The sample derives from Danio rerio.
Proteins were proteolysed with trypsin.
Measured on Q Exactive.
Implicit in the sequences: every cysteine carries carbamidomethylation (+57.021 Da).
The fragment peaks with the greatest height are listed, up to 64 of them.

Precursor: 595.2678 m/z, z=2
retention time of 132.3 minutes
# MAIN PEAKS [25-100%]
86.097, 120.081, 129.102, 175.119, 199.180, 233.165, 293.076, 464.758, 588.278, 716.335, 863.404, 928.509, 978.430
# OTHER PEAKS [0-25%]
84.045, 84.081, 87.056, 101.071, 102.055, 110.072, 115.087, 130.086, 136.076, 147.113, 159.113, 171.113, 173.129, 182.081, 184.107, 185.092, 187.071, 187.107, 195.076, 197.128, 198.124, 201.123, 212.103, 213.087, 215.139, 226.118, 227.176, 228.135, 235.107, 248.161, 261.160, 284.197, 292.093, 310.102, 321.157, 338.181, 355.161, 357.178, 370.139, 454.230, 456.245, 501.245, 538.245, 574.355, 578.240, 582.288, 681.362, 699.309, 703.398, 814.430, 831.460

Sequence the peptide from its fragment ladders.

The 2+ precursor at m/z 595.2678 corresponds to a neutral mass of 1188.521 Da.

Reading the y ions from the C-terminus, with water plus a proton (19.018) as the start:
y1 175.119: +156.101 = R
y2 338.181: +163.062 = Y
y3 501.245: +163.064 = Y
y4 588.278: +87.033 = S
y5 716.335: +128.057 = Q
y6 863.404: +147.069 = F
y7 978.430: +115.026 = D
From the last y ion to the intact peptide (MH+): 211.10 = tentatively N + P, order unknown

What the steps support is [211.10]DFQSYYR; they leave the rest open.

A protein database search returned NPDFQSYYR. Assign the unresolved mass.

- NP: calculated 211.096, observed 211.10
Total: 1188.520 Da calculated, 1188.521 Da from the precursor.

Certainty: 0.99
Labelled peaks: imm Q-NH3 at 84.045 | a1 at 87.056 | imm Q at 101.071 | imm F at 120.081 | imm Y at 136.076 | y1 at 175.119 | a2 at 184.107 | b2-NH3 at 195.076 | b2 at 212.103 | b3-NH3 at 310.102 | y2-NH3 at 321.157 | y2 at 338.181 | y3 at 501.245 | y8²⁺ at 538.245 | y4 at 588.278 | y5-NH3 at 699.309 | y5 at 716.335 | y6 at 863.404 | y7 at 978.430